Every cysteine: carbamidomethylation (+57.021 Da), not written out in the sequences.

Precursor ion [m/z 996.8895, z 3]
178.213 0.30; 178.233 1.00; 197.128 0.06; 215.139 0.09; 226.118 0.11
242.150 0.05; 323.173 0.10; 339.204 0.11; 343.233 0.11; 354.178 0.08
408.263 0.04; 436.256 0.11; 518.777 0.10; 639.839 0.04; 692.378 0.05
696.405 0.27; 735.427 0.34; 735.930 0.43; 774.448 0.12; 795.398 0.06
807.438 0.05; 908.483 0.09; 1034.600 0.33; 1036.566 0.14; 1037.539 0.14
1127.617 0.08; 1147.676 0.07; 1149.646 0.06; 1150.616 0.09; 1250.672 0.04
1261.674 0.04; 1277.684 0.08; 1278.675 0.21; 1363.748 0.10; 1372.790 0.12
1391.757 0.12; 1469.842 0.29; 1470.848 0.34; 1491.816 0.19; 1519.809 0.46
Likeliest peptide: ELPVSRPEEIQIQPPQLPLQPQQPVK
Probability: 90%
Lower-ranked matches: none close
Calculated monoisotopic mass: 2987.6444 Da | Share of listed intensity explained: 69% | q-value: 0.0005 | Neutral mass: 2987.647 Da | Stretches of unproven order: E1-E8, P15-Q16, P18-Q20, P21-Q23, P24-K26
Ions assigned:
178.213 0.30 unassigned; 178.233 1.00 unassigned; 197.128 0.06 int PV; 215.139 0.09 a2+; 226.118 0.11 int QP
242.150 0.05 int IQ; 323.173 0.10 int QPP; 339.204 0.11 int IQP; 343.233 0.11 y3+; 354.178 0.08 int QPQ
408.263 0.04 unassigned; 436.256 0.11 int IQPP; 518.777 0.10 unassigned; 639.839 0.04 b11++; 692.378 0.05 int PLQPQQ
696.405 0.27 y6+; 735.427 0.34 y13++; 735.930 0.43 y13++ isotope; 774.448 0.12 unassigned; 795.398 0.06 unassigned
807.438 0.05 y7-NH3+; 908.483 0.09 b8+; 1034.600 0.33 y9+; 1036.566 0.14 unassigned; 1037.539 0.14 b9+
1127.617 0.08 unassigned; 1147.676 0.07 y10+; 1149.646 0.06 unassigned; 1150.616 0.09 b10+; 1250.672 0.04 b22-H2O++
1261.674 0.04 unassigned; 1277.684 0.08 unassigned; 1278.675 0.21 b11+; 1363.748 0.10 b24-NH3++; 1372.790 0.12 y12+
1391.757 0.12 b12+; 1469.842 0.29 y13+; 1470.848 0.34 y13+ isotope; 1491.816 0.19 a13+; 1519.809 0.46 b13+

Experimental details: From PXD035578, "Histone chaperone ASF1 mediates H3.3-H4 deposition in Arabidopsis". The sample originates from Arabidopsis thaliana. Sample conditions: strain: Col-0; method: IP-MS, 140 min gradient, Orbitrap. Peptides were produced with trypsin as the protease. MS/MS fragmentation: HCD.